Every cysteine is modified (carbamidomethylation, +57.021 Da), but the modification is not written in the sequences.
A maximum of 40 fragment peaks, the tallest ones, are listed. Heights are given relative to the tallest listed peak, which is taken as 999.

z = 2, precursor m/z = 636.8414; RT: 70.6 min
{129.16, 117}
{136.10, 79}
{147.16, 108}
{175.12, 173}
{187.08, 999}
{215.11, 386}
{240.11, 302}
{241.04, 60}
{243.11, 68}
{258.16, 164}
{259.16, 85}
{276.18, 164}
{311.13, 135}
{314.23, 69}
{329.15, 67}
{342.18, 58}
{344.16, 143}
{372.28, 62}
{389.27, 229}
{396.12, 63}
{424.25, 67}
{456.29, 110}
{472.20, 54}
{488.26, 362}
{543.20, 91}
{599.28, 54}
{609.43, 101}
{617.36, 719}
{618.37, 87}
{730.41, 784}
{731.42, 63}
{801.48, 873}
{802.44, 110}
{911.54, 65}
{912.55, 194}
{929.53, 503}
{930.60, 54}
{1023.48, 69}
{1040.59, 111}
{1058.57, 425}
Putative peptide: DVEQAIEVLTR
Estimated confidence: 0.99
Other contenders: none
Modified residues: none | Formula: C54H93N15O20 | Calculated mass: 1271.6721 Da | Error: -3.0 ppm | Intensity explained: 83% | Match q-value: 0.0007 | Species: Homo sapiens | Cleavage: one end was not made by the enzyme
Fragment annotation: 187.08 (a2+) | 801.48 (y7+) | 730.41 (y6+) | 617.36 (y5+) | 929.53 (y8+) | 1058.57 (y9+) | 215.11 (b2+) | 488.26 (y4+) | 389.27 (y3+) | 912.55 (y8-NH3+) | 175.12 (y1+) | 276.18 (y2+) | 258.16 (y2-H2O+) | 344.16 (b3+) | 1040.59 (y9-H2O+) | 802.44 (y7+ M+1) | 456.29 (y8-H2O++) | 543.20 (b5+) | 618.37 (y5+ M+1) | 911.54 (y8-H2O+) | 731.42 (y6+ M+1) | 372.28 (y3-NH3+) | 930.60 (y8+ M+1) | 472.20 (b4+) | 599.28 (y5-H2O+)

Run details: Organism: Homo sapiens. Sample conditions: run type: fraction series; strain: HCCLM3; material: cultured cells; health: hepatocellular carcinoma; medium: DMEM with 10% fetal bovine serum; extract: whole-cell lysate tryptic peptides, high-pH reversed-phase fractionated; fraction: 3. Digestion enzyme: trypsin. Recorded with HCD fragmentation (instrument: Q Exactive HF). Fragment masses are of low resolution, good to about 0.5 m/z.